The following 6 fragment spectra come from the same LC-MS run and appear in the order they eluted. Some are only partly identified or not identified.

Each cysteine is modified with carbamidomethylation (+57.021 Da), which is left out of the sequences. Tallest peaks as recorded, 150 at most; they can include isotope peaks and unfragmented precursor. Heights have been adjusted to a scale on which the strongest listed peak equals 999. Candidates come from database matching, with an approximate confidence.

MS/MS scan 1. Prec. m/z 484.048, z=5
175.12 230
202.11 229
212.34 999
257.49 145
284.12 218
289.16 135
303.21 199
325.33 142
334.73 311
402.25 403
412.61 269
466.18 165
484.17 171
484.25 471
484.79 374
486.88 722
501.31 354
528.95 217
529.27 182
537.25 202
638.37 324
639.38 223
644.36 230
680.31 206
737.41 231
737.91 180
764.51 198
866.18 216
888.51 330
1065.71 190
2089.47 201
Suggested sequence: VVNEGSDGGQSVYHVHLHVLGGR
Est. probability: 90%
Competing matches: none
Chemical formula: C104H162N34O33; Calculated mass: 2415.2044 Da; Species: Homo sapiens; Termini: one end was not made by the enzyme
Ions assigned:
mz,ion
175.12,y(1)+
289.16,y(3)+
402.25,y(4)+
501.31,y(5)+
537.25,internal-YHVH
638.37,y(6)+
639.38,y(6)+ isotope
644.36,y(11)++
737.41,y(13)++
737.91,y(13)++ isotope
888.51,y(8)+

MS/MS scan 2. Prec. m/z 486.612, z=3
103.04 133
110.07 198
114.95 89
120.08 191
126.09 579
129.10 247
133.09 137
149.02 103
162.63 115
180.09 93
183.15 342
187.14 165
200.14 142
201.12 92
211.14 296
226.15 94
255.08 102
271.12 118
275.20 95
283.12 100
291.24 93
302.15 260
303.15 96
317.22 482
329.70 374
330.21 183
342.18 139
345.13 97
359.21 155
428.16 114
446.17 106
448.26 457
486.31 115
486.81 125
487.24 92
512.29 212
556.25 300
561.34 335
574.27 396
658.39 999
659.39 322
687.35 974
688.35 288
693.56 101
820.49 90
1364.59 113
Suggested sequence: KPSCTIIPLMK[Acetyl]K
Est. probability: 70%
Competing matches: KPSCTIIPLMKK[Acetyl] (25%)
Positional isomers that this scan does not fully resolve.
Species: Homo sapiens
Ions assigned (top candidate):
mz,ion
126.09,imm(K(ac)-NH3)
129.10,y(1)-H2O+
183.15,internal-IP-CO
211.14,internal-IP
226.15,b(2)+
302.15,internal-MK[Acetyl]
303.15,internal-MK[Acetyl] isotope
317.22,y(2)+
329.70,y(5)++
342.18,internal-PLM
446.17,internal-PSCT
448.26,y(3)+
512.29,internal-PLMK[Acetyl]
556.25,b(5)-H2O+
561.34,y(4)+
574.27,b(5)+
658.39,y(5)+
659.39,y(5)+ isotope
687.35,b(6)+
688.35,b(6)+ isotope

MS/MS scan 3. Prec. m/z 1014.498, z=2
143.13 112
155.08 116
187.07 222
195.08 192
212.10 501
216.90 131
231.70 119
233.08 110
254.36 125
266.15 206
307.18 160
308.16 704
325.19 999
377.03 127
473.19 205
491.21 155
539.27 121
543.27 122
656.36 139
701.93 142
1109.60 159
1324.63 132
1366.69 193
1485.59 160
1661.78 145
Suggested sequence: NPLPSKETIEQEK[Acetyl]QAGES selected as M+1
Est. probability: 80%
Competing matches: other (20%)
Ions assigned:
mz,ion
187.07,internal-GE
195.08,b(2)-NH3+
212.10,b(2)+
307.18,b(3)-H2O+
308.16,b(3)-NH3+
325.19,b(3)+
473.19,y(5)-H2O+
491.21,y(5)+
656.36,internal-PSKETI
1366.69,b(12)+

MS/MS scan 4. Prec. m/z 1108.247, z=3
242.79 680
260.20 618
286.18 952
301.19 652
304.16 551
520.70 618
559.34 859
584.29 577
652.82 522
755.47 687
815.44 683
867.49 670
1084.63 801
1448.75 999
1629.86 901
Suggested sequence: SVVLM[Oxidation]SHLGRPDGVPMPDK[Acetyl]YSLEPVAVELK selected as M+1
Est. probability: 40%
Competing matches: SVVLMSHLGRPDGVPM[Oxidation]PDK[Acetyl]YSLEPVAVELK selected as M+1 (20%); other (40%)
Positional isomers that this scan does not fully resolve.
Ions assigned (top candidate):
mz,ion
260.20,y(2)+
286.18,b(3)+
559.34,y(5)+
755.47,y(7)+
815.44,y(14)++
867.49,y(8)-NH3+
1084.63,y(10)+
1629.86,y(14)+

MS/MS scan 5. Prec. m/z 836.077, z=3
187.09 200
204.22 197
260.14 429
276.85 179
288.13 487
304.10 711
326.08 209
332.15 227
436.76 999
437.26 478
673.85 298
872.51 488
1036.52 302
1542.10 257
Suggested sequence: TWFVNEGLVDGWDDPRFPTVR
Est. probability: 60%
Competing matches: other (40%)
Ions assigned:
mz,ion
260.14,a(2)+
288.13,b(2)+
436.76,y(7)++
437.26,y(7)++ isotope
872.51,y(7)+
1036.52,y(18)++

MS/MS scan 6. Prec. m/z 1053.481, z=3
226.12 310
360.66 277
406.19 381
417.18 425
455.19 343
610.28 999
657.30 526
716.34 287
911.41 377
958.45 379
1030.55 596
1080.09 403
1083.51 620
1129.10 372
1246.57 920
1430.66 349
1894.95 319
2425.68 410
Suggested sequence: GSIHDFPGFDPNQDAEALYTAMK[Acetyl]GFGSDK selected as M+1
Est. probability: 90%
Competing matches: none
Chemical formula: C140H201N35O47S; Calculated mass: 3156.4135 Da; Species: Homo sapiens
Ions assigned:
mz,ion
406.19,y(4)+
417.18,internal-DFPG
455.19,internal-DPNQ
610.28,y(6)+
657.30,b(6)+
911.41,y(8)+
958.45,b(9)+
1083.51,y(10)+
1246.57,y(11)+

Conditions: Sample: Homo sapiens. Experimental condition: strain: SGBS; material: differentiating adipocytes (cells); treatment: adipogenic differentiation; extract: acetyl-lysine immunoaffinity enriched peptides. Protease: trypsin. Mass spectrometer used: Q Exactive HF.